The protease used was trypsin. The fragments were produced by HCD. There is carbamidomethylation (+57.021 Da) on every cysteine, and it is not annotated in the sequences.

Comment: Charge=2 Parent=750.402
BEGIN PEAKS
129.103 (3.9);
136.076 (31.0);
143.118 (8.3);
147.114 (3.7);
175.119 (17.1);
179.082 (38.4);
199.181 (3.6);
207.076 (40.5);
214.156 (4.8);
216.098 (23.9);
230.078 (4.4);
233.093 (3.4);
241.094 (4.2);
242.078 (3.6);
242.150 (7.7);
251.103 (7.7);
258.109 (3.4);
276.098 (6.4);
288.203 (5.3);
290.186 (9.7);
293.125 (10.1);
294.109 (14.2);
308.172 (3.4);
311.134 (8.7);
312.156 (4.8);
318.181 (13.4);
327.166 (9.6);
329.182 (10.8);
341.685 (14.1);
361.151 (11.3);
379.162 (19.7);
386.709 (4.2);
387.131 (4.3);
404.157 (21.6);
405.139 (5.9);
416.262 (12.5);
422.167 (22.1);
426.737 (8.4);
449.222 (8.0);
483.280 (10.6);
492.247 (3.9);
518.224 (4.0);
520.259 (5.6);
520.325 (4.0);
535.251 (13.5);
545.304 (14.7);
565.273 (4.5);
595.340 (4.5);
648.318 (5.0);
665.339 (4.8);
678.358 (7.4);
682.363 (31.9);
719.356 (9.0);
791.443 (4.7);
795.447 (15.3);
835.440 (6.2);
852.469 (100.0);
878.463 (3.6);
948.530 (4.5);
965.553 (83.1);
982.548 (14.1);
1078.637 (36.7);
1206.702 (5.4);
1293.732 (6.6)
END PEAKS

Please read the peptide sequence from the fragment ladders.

At charge 2+, a precursor m/z of 750.402 gives a neutral mass of 1498.789 Da.

y series, reading in from the C-terminus, initial value water plus a proton (19.018):
y1 175.119: +156.101 = R
y2 288.203: +113.084 = L/I
y3 416.262: +128.059 = Q
y4 545.304: +129.042 = E
y5 682.363: +137.059 = H
y6 795.447: +113.084 = L/I
y7 852.469: +57.022 = G
y8 965.553: +113.084 = L/I
y9 1078.637: +113.084 = L/I
y10 1206.702: +128.065 = Q
y11 1293.732: +87.030 = S
From the final y ion to the full peptide (MH+): 206.06 = Y with the terminal +43.01

The b ladder begins at 1.007 (a proton) and is read from the N-terminus:
b1 207.076: +206.069 = Y with the terminal +43.01
b2 294.109: +87.033 = S
b3 422.167: +128.058 = Q
b4 535.251: +113.084 = L/I

The sequence assigned to this spectrum is (carb)-YSQLLGLHEQLR, and its computed mass is 1498.789 Da. The mass differences alone cannot distinguish L from I.

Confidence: high, 99%
Matched peaks: 136.08 -> immonium Y, 175.12 -> y1, 179.08 -> a1, 207.08 -> b1, 214.16 -> QL-28 internal, 216.10 -> SQ internal, 242.15 -> QL internal, 258.11 -> EQ internal, 276.10 -> b2-18, 288.20 -> y2, 294.11 -> b2, 308.17 -> GLH internal, 329.18 -> SQL internal, 404.16 -> b3-18, 405.14 -> b3-17, 416.26 -> y3, 422.17 -> b3, 426.74 -> y7^2, 483.28 -> y8^2, 518.22 -> b4-17, 535.25 -> b4, 545.30 -> y4, 595.34 -> y10-17^2, 665.34 -> y5-17, 682.36 -> y5, 795.45 -> y6, 835.44 -> y7-17, 852.47 -> y7, 948.53 -> y8-17, 965.55 -> y8, 1078.64 -> y9, 1206.70 -> y10, 1293.73 -> y11